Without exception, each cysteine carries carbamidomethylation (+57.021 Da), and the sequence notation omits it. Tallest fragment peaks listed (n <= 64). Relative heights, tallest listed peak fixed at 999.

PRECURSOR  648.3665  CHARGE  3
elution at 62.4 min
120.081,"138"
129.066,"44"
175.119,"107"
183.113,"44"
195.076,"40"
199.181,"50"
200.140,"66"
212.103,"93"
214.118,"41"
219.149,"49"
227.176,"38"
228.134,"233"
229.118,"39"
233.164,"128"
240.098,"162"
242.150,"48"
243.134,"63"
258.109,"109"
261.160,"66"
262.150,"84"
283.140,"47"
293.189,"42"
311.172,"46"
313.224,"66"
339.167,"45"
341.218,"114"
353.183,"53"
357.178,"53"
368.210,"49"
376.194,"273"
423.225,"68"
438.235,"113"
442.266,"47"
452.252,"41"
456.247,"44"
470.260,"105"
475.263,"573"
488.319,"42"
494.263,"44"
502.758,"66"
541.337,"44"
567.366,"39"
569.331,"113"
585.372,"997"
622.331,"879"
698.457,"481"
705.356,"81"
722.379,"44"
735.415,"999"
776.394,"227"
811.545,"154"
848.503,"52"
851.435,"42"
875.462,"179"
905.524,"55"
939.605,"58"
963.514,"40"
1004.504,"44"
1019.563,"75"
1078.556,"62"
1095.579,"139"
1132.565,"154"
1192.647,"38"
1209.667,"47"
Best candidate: GGLLEVNLQNGILFVNSR
Confidence: good, 90%
Modifications: none
Formula: C86H143N25O26
Calculated monoisotopic mass: 1942.0636 Da
Explained intensity: 56%
Organism: Homo sapiens
Precursor neutral mass: 1942.078 Da
Residues whose order the peaks leave open: G1-L3, N7-Q9
Peak annotations: 735.42 is y6 | 622.33 is y5 | 475.26 is y4 | 376.19 is y3 | 228.13 is b3 | 1095.58 is b11 | 120.08 is imm. F | 233.16 is LF-CO internal | 341.22 is b4 | 569.33 is b6 | 175.12 is y1 | 470.26 is b5 | 262.15 is y2 | 1019.56 is y9 | 261.16 is LF internal | 200.14 is a3 | 313.22 is a4 | 243.13 is LE internal | 1078.56 is b11-NH3 | 905.52 is y8 | 848.50 is y7 | 199.18 is LL-CO internal | 368.21 is y6++ | 242.15 is LQ internal | 442.27 is a5 | 541.34 is a6 | 456.25 is LEVN internal | 214.12 is VN internal | 452.25 is b5-H2O | 229.12 is EV internal | 227.18 is LL internal

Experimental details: Origin (species): Homo sapiens. Enzymatic digestion was performed using trypsin. These are HCD spectra.